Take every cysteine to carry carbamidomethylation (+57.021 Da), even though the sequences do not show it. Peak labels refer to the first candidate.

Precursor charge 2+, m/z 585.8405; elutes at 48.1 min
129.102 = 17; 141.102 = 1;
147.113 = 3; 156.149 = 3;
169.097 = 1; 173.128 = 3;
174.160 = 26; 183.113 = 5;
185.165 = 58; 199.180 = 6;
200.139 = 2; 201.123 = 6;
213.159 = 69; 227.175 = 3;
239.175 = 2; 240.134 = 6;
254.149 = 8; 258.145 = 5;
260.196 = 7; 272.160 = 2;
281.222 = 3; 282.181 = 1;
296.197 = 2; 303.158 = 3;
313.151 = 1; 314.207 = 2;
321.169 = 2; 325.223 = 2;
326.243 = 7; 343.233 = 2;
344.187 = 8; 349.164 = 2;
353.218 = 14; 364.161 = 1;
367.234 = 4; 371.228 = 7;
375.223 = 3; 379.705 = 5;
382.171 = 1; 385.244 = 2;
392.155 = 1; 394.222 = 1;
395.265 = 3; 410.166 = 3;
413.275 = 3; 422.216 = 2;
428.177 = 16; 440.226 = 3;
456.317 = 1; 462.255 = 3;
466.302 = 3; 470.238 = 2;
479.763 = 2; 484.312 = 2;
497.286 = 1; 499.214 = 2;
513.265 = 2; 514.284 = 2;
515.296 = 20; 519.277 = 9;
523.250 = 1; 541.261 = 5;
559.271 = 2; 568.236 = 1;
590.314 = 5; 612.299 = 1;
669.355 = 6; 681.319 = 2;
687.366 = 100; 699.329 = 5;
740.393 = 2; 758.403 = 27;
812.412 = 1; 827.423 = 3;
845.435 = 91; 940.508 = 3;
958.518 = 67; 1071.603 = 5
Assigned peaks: 147.11 = y1 +K | 260.20 = y2 +L | 375.22 = y3 +D | 462.26 = y4 +S | 519.28 = y5 +G | 590.31 = y6 +A | 687.37 = y7 +P | 344.19 = y7^2 | 758.40 = y8 +A | 379.71 = y8^2 | 845.44 = y9 +S | 958.52 = y10 +I | 479.76 = y10^2 | 1071.60 = y11 +L | 213.16 = b2 +VL | 326.24 = b3 +I | 413.28 = b4 +S | 484.31 = b5 +A | 129.10 = y1-H2O | 669.36 = y7-H2O | 740.39 = y8-H2O | 827.42 = y9-H2O | 940.51 = y10-H2O | 395.27 = b4-H2O | 466.30 = b5-H2O | 185.17 = a2 | 456.32 = a5 | 141.10 = internal AP-CO | 169.10 = internal AP | 173.13 = internal IS-CO | 183.11 = internal IS-H2O | 199.18 = internal LI-CO | 201.12 = internal IS | 227.18 = internal LI | 240.13 = internal APA | 254.15 = internal ISA-H2O | 272.16 = internal ISA | 296.20 = internal LIS-H2O | 313.15 = internal PAGS | 314.21 = internal LIS | 385.24 = internal LISA | 428.18 = internal PAGSD | 541.26 = internal PAGSDL
Match: VLISAPAGSDLK (0.99)
Modified residues: none
Elemental formula: C52H91N13O17
Matched intensity: 81%
Cleavages seen: 11 of 11
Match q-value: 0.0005
From protein: Glyceraldehyde-3-phosphate dehydrogenase (gap, A0A241RMA5)
Location: 122-133
Stretches of unproven order: none

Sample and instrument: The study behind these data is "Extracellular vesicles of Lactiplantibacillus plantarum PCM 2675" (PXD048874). The sample: organism: Lactiplantibacillus plantarum; strain: PCM 2675; material: extracellular vesicles; medium: MRS agar. Protease used: trypsin. Mass spectrometer: Q Exactive HF.